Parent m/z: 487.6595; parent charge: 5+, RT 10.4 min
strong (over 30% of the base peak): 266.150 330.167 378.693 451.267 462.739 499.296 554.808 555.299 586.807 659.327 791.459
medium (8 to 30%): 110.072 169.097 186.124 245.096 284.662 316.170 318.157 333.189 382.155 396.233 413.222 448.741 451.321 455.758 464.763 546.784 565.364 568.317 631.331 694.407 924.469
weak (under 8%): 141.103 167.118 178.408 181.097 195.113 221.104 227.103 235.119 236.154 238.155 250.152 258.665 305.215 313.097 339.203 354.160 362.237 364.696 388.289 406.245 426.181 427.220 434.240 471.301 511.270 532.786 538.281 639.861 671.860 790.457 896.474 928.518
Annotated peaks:
y4+ 791.459
b6++ 462.739
b3+ 659.327
b3++ 330.167
y7++ 586.807
y7-CH4SO++ 554.808
b4++ 378.693
internal PPA 266.150
b2+ 499.296
imm. H 110.072
y5++ 464.763
b6+ 924.469
a3+ 631.331
y2+ 565.364
y4++ 396.233
y5-H2O++ 455.758
internal PM[Oxidation]H 382.155
internal PM[Oxidation] 245.096
y3+ 694.407
b8++ 546.784
y1+ 451.321
internal PA 169.097
internal PA-CO 141.103
internal PPAPA 434.240
y8-CH4SO++ 639.861
a2+ 471.301
b1+ 362.237
b7++ 511.270
a6+ 896.474
internal PP 195.113
tag ion 305.215
y8++ 671.860
internal HP 235.119
internal C[Carbamidomethyl]PPA 426.181
internal PAK[Acetyl] 339.203
y5+ 928.518
y6++ 538.281
internal PP-CO 167.118
internal PE 227.103
b2++ 250.152
b5++ 427.220
Top hit: [TMTpro]-GHC[Carbamidomethyl]PPAPAK[Acetyl]PM[Oxidation]HPENK[TMTpro]
Estimated confidence: fairly high, 90%
Modifications: a TMTpro tag on the N-terminus, carbamidomethylation on C3, acetylation on K9, oxidation on M11 and a TMTpro tag on K16
Precursor mass error: +2.8 ppm
Backbone bonds with an ion: 15 of 15
Observed mass: 2433.261 Da
Residues whose order the peaks leave open: none

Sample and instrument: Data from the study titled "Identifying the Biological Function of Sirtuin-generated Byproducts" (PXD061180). The biological material was derived from Homo sapiens. Recorded for this sample: strain: HCT116; material: cell lysate; extract: soluble fraction after 48-58 °C heat gradient; multiplexed treatments: water control, O-acetyl-ADP-ribose, ADP-ribose, nicotinamide, NAD, AMP (1 mM each). Protein cleavage by trypsin. Acquired on Orbitrap Fusion Lumos with HCD.